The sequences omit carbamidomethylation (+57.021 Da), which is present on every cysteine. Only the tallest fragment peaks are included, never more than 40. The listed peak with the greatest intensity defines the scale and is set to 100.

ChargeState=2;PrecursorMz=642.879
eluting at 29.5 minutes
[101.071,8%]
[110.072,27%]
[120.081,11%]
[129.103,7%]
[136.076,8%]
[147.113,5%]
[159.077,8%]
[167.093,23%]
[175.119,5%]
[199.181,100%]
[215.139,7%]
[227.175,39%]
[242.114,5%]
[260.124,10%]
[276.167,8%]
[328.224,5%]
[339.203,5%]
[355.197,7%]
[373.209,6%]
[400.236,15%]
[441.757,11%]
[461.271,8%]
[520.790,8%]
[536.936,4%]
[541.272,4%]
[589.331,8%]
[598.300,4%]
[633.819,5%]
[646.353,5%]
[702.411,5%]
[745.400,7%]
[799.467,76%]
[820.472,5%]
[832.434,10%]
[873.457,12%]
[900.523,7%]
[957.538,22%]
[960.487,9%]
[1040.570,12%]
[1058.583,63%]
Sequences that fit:
1. LITGTPLQNSLK, 0.99
Calculated mass: 1283.7449 Da
Share of listed intensity explained: 74%
Precursor neutral mass: 1283.743 Da
Marked peaks: imm Q 101.071 | y1-H2O 129.103 | y1 147.113 | int(TG) 159.077 | a2 199.181 | int(IT) 215.139 | b2 227.175 | int(TGT-H2O) 242.114 | int(TGT) 260.124 | b3 328.224 | int(PLQ) 339.203 | int(ITGT) 373.209 | y7(2+) 400.236 | y8-H2O(2+) 441.757 | y4 461.271 | y10-H2O(2+) 520.790 | y5 589.331 | y6 702.411 | y7 799.467 | y8 900.523 | y9 957.538 | y10-H2O 1040.570 | y10 1058.583

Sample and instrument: Species sampled: Homo sapiens. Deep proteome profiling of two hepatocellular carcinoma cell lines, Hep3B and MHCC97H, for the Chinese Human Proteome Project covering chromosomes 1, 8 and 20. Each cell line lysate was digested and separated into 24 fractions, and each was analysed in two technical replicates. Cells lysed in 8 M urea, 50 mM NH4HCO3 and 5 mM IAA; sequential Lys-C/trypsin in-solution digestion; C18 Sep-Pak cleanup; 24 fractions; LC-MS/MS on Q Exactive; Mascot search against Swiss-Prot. Sample details: run type: fraction series; strain: Hep3B; material: cells; health: hepatocellular carcinoma; method: Q Exactive, data-dependent LC-MS/MS; fraction: fraction 15. The experiment used HCD for fragmentation.